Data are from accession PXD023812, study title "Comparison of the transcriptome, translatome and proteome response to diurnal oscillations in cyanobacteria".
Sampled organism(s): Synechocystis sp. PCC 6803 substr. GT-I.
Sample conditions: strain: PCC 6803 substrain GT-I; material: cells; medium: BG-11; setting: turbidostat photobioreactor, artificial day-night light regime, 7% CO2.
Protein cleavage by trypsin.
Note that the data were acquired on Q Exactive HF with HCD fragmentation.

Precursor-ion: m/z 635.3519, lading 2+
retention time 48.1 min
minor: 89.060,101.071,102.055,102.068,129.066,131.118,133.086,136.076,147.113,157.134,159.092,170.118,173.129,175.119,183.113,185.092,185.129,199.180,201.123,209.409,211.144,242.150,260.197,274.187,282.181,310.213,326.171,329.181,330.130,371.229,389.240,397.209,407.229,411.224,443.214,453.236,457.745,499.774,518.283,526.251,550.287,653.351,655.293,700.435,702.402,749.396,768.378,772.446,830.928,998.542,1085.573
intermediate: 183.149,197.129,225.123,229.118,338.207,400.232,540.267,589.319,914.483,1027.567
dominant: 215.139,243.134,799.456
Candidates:
1. EIIDPIAEEIK: confident
Theoretical neutral mass: 1268.6864 Da
Precursor mass error: +2.3 ppm
Bonds covered: 9 of 10
Observed mass: 1268.689 Da
Order not shown by the fragments: E1-I2
Peak annotations:
- y1, 147.11
- y2, 260.20
- y3, 389.24
- y4, 518.28
- y5, 589.32
- y6, 702.40
- y7, 799.46
- y7++, 400.23
- y8, 914.48
- y8++, 457.75
- y9, 1027.57
- b2, 243.13
- y3-H2O, 371.23
- b2-H2O, 225.12
- b3-H2O, 338.21
- b4-H2O, 453.24
- b5-H2O, 550.29
- a1, 102.06
- a2, 215.14
- int. IA-CO, 157.13
- int. PI-CO, 183.15
- int. IA, 185.13
- int. ID-CO, 201.12
- int. PI, 211.14
- int. ID, 229.12
- int. PIA, 282.18
- int. IDP, 326.17
- int. AEE, 330.13
- int. DPIA, 397.21
- int. PIAE, 411.22
- int. IAEE, 443.21
- int. PIAEE, 540.27
- int. PIAEEI, 653.35